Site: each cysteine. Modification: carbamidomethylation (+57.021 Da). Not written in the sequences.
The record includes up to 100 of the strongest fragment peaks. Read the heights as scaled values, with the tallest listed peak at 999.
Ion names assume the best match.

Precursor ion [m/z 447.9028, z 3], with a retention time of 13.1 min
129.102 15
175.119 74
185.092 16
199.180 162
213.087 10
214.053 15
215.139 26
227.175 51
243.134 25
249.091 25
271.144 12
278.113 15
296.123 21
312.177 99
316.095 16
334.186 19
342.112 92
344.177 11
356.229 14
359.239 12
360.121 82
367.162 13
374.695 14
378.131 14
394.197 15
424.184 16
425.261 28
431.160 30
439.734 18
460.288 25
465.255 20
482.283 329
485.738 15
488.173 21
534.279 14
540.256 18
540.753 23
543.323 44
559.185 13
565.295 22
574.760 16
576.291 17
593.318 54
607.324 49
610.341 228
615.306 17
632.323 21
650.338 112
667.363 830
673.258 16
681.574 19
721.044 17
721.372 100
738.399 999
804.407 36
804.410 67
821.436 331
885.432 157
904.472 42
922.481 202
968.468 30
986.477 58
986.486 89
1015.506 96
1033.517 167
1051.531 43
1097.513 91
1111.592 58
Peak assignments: y1 at 175.119, y2 at 312.177, y3 at 425.261, y4 at 482.283, y5 at 610.341, y6 at 667.363, y6^2 at 334.186, y7 at 738.399, y8 at 885.432, y9 at 986.486, b2 at 227.175, y4-NH3 at 465.255, y5-NH3 at 593.318, y6-NH3 at 650.338, y7-NH3 at 721.372, y8-CH4SO at 821.436, y9-CH4SO at 922.481, y9-H2O at 968.468, y10-CH4SO at 1051.531, y10-H2O at 1097.513, a2 at 199.180, int LE-CO at 215.139, int LE at 243.134, int TM(+15.99) at 249.091, int ETM(+15.99)-H2O at 360.121, int ETM(+15.99) at 378.131
Peptide call: LLETM(+15.99)AGQGLHR (0.99)
Modified residues: oxidation on M5; Monoisotopic mass: 1340.6871 Da; Mass error: -0.4 ppm; Explained intensity: 77%; Bond coverage: 10 of 11; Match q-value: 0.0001; Residues the ladder does not order: none

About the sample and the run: Sample: Chlamydomonas reinhardtii. Sample conditions: material: cells, membrane-enriched pellet; treatment: control (UV-B blocked); time: 16 h; medium: High Salt Medium. Protein cleavage by trypsin. Acquired on Q Exactive HF.